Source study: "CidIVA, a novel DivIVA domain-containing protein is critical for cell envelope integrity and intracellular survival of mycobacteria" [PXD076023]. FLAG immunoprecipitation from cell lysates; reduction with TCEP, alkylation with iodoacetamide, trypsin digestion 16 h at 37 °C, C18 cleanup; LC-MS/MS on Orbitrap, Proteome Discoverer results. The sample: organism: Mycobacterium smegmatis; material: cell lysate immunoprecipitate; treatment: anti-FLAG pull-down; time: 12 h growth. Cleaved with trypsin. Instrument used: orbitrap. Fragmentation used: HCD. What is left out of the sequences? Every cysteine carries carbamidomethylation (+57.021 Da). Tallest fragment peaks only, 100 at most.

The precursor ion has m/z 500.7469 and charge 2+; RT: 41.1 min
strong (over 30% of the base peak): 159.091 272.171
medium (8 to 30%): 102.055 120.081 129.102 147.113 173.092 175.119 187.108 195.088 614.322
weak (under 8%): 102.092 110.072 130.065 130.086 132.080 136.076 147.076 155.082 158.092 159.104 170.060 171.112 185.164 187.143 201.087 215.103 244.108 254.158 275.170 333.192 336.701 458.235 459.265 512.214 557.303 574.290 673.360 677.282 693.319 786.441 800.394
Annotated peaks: {"175.119": "y1", "272.171": "y2", "458.235": "y4", "557.303": "y5", "614.322": "y6", "201.087": "b2", "158.092": "y1-NH3", "254.158": "y2-H2O", "173.092": "a2", "171.112": "VA internal", "244.108": "WG internal", "102.055": "immonium E", "159.091": "immonium W"}
Best hit: AEWGVADPR
Confidence: secure, 99%
Formula: C44H65N13O14
Precursor mass error: +1.9 ppm
Backbone bonds with an ion: 6 of 8
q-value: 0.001